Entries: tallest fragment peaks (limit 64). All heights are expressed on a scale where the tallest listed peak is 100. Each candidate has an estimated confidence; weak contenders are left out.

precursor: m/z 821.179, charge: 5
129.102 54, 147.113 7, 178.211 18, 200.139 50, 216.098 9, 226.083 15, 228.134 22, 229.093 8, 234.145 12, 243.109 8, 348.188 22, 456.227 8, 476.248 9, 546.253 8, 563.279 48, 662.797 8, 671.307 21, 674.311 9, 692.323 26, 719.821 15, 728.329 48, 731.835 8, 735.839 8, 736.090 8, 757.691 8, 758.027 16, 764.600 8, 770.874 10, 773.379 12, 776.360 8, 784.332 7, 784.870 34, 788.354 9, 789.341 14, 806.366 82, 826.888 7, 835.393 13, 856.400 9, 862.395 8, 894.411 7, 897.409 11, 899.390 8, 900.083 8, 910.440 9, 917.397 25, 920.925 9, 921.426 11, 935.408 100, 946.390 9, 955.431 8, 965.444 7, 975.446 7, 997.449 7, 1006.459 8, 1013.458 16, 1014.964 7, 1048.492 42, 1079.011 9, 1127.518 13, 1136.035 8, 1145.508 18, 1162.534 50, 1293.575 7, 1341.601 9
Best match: NLKNTSN[Deamidated]HTNSENLTGNSTKNPSENNQNLENESQNSK (tentative) or NLKN[Deamidated]TSNHTNSENLTGNSTKNPSENNQNLENESQNSK (tentative) or N[Deamidated]LKNTSNHTNSENLTGNSTKNPSENNQNLENESQNSK (doubtful)
Same sequence; the site is what is uncertain.
Fragment ions, taking the likeliest candidate: {"129.10": "y1-H2O", "147.11": "y1", "200.14": "a2", "216.10": "int NT", "228.13": "b2", "229.09": "int NN", "234.15": "y2", "243.11": "int NQ", "348.19": "y3", "476.25": "y4", "546.25": "y5-NH3", "563.28": "y5", "662.80": "b12-NH3^2", "671.31": "b12^2", "674.31": "y6-H2O", "692.32": "y6", "719.82": "b13-NH3^2", "728.33": "b13^2", "757.69": "b21^3", "758.03": "b21^3+i", "773.38": "b7", "776.36": "b14-NH3^2", "784.87": "b14^2", "788.35": "y7-H2O", "789.34": "y7-NH3", "806.37": "y7", "826.89": "b15-NH3^2", "835.39": "b15^2", "900.08": "b25^3", "910.44": "b8", "917.40": "y8-H2O", "920.93": "b17^2", "921.43": "b17^2+i", "935.41": "y8", "955.43": "b18-H2O^2", "1006.46": "b19-NH3^2", "1014.96": "b19^2", "1048.49": "y9", "1079.01": "b20^2", "1127.52": "b21-NH3^2", "1136.04": "b21^2", "1145.51": "y10-NH3", "1162.53": "y10", "1341.60": "b12"}

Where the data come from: The material is from Borreliella burgdorferi. Sample details: run type: fraction series; strain: B31-5A4; extract: total proteome, high pH reversed-phase fractionation; fraction: fraction 8.